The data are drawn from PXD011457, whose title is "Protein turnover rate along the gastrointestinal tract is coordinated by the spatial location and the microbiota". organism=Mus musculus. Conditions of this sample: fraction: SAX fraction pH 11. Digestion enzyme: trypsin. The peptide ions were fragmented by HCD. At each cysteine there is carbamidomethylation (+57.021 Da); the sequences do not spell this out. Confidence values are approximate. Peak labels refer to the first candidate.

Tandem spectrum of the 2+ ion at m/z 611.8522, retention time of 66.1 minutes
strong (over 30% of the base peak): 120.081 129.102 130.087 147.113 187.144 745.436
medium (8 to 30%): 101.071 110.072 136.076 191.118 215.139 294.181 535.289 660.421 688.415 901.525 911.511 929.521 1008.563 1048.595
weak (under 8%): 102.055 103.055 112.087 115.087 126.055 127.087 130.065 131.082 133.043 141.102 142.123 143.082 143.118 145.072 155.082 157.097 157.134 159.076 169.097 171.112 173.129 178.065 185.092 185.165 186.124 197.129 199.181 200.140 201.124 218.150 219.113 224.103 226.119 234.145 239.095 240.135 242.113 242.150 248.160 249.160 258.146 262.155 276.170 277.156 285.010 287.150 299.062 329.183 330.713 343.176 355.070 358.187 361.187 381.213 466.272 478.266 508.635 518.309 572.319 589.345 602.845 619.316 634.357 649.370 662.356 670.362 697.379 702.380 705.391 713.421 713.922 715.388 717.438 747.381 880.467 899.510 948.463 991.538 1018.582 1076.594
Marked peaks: y1 = 147.113, y2 = 294.181, y3 = 381.213, y4 = 478.266, y5 = 535.289, y6 = 634.357, y7 = 705.391, y9 = 1008.563, b2 = 215.139, b4 = 518.309, b5 = 589.345, b6 = 688.415, b7 = 745.436, b9 = 929.521, b10 = 1076.594, y1-18 = 129.102, y1-17 = 130.087, y2-18 = 276.170, y2-17 = 277.156, y9-17 = 991.538, b2-18 = 197.129, b5-17 = 572.319, b9-18 = 911.511, a2 = 187.144, a6 = 660.421, a7 = 717.438, a9 = 901.525, a10 = 1048.595, p-18^2+ = 602.845, internal GP-28 = 127.087, internal AV-28 = 143.118, internal GP = 155.082, internal VG = 157.097, internal AV = 171.112, internal PS = 185.092, internal GPS-18 = 224.103, internal GPS = 242.113, immonium R-17 = 112.087, immonium F = 120.081
Candidates:
1) TIFRAVGPSFK 99%
Modifications: none
Elemental formula: C58H91N15O14
Error: +2.3 ppm
Explained intensity: 75%
Backbone bonds with an ion: 8 of 10
Observed mass: 1221.690 Da
Residues whose order the peaks leave open: T1-I2, F3-R4